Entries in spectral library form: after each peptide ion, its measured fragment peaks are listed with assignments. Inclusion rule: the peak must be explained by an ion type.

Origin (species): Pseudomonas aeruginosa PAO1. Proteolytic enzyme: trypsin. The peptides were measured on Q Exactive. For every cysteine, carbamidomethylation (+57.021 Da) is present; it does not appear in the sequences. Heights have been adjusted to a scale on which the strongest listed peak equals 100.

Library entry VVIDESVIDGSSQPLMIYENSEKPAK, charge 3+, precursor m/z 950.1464
171.15 88 a2
183.15 6 int. PL-CO
187.11 13 int. SV
199.14 76 b2
201.12 7 y2-NH3
211.14 18 int. PL
216.10 6 int. SQ
229.12 24 int. ID
245.08 19 int. DE
260.09 6 int. DGS
314.10 22 int. DES-H2O
315.20 50 y3
328.18 12 int. VID
332.11 13 int. DES
342.18 12 int. PLM
358.16 26 int. IDE
427.26 15 b4
431.17 16 int. DESV
443.30 14 y4
445.19 12 int. IDES
457.23 8 int. VIDE
625.31 24 b6-H2O
643.34 22 b6
659.37 6 y6
724.38 6 b7-H2O
760.39 20 y13++
773.41 17 y7
902.45 16 y8
939.95 5 y17++
997.47 7 y18++
1054.01 7 y19++
1065.51 54 y9
1178.59 32 y10
1309.65 29 y11
1519.78 100 y13
1734.87 14 y15
Estimated probability: 0.99

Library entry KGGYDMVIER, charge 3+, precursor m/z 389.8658
158.09 23 y1-NH3
175.12 85 y1
287.14 10 y2-NH3
304.16 30 y2
417.25 100 y3
516.32 31 y4
521.23 57 b5
652.28 13 b6
Estimated probability: 0.99